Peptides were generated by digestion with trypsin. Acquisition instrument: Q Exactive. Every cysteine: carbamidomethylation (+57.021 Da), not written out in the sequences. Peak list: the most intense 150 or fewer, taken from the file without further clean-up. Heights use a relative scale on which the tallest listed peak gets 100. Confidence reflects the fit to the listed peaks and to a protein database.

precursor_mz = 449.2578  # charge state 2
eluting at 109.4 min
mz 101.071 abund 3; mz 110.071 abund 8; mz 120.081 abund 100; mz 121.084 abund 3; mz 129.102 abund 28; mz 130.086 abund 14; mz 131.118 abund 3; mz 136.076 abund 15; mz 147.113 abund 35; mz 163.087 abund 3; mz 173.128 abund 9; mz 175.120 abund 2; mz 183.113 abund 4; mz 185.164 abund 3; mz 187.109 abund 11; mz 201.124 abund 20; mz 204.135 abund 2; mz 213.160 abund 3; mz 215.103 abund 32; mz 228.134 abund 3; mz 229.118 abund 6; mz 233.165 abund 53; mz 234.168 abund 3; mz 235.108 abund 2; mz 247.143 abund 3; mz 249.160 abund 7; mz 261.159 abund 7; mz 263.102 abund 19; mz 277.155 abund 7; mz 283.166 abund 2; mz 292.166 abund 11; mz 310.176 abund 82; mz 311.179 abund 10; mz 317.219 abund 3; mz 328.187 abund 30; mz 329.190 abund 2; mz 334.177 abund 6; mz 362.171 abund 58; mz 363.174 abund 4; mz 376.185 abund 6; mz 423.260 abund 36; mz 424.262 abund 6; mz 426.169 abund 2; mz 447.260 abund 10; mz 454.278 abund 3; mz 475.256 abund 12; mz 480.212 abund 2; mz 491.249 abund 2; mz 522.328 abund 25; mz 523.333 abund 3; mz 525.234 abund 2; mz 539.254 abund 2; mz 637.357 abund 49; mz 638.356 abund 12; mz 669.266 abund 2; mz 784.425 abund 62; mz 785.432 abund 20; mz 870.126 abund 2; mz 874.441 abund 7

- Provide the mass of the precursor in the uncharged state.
  Take the m/z, subtract 1.00728, multiply what remains by 2, and you get 896.501 Da.

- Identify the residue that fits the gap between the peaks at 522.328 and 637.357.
  The observed gap, 115.029, agrees with the residue mass of aspartate (D), 115.027.

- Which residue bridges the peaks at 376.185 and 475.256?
  Difference 99.071, in line with valine (V) (residue mass 99.068).

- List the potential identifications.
  IFDVLYK (98%)

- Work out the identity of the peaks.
  imm F = 120.081, imm F 13C = 121.084, y1-H2O = 129.102, y1-NH3 = 130.086, imm Y = 136.076, y1 = 147.113, internal VL-CO = 185.164, internal DV-CO = 187.109, internal VL = 213.160, internal DV = 215.103, a2 = 233.165, a2 13C = 234.168, internal FD-CO = 235.108, internal LY-CO = 249.160, b2 = 261.159, internal FD = 263.102, internal LY = 277.155, y2-H2O = 292.166, y2 = 310.176, y2 13C = 311.179, internal DVL = 328.187, internal DVL 13C = 329.190, internal FDV = 362.171, internal FDV 13C = 363.174, b3 = 376.185, y3 = 423.260, y3 13C = 424.262, a4 = 447.260, b4 = 475.256, internal DVLY = 491.249, y4 = 522.328, y4 13C = 523.333, y5 = 637.357, y5 13C = 638.356, y6 = 784.425, y6 13C = 785.432

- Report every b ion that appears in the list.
  b2, b3 and b4.

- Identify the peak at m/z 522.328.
  Peak m/z 522.328 -> y4: the last 4 residues (VLYK), charge 1+.

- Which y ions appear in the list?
  y1, y2, y3, y4, y5 and y6.